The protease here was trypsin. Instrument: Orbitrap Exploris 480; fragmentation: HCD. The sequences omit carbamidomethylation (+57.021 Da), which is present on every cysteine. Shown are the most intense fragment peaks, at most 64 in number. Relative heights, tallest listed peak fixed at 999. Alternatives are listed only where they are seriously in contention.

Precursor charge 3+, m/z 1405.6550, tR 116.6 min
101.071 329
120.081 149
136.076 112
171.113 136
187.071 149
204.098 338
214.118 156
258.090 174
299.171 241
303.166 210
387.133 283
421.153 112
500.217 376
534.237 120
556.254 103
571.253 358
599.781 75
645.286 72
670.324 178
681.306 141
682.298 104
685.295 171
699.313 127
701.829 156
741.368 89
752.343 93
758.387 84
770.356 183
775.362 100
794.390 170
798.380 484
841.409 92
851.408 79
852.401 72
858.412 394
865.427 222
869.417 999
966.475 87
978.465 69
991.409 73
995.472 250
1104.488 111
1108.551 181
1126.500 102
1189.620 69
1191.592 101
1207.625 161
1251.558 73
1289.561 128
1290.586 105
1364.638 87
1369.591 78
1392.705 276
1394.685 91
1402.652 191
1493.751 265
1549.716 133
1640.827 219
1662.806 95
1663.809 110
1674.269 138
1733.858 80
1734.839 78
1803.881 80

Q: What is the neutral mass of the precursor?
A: 4213.943 Da = 3 × (m/z − 1.00728).

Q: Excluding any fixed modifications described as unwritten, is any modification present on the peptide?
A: The answer is no.

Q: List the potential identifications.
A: VAQPCEIAPCYLFLATCQDSSYFTGQVLHPNGGMVVNA, very strong

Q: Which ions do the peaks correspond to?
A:
  101.07 imm Q
  120.08 imm F
  136.08 imm Y
  171.11 b2
  187.07 y2-NH3
  204.10 y2
  214.12 int(VN)
  258.09 int(PC)
  299.17 b3
  303.17 y3
  387.13 int(PCE)
  421.15 int(PCY)
  500.22 int(PCEI)
  534.24 int(PCYL)
  556.25 b5
  571.25 int(PCEIA)
  681.31 int(PCYLF)
  685.30 b6
  794.39 int(PCYLFL)
  798.38 b7
  851.41 b8-H2O
  858.41 y9
  869.42 b8
  966.48 b9
  995.47 y10
  1108.55 y11
  1126.50 b10
  1207.63 y12
  1289.56 b11
  1392.71 y14
  1402.65 b12
  1493.75 y15
  1549.72 b13
  1640.83 y16
  1662.81 b14
  1663.81 b14 isotope
  1803.88 y17

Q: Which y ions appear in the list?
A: y2, y3, y9, y10, y11, y12, y14, y15, y16 and y17.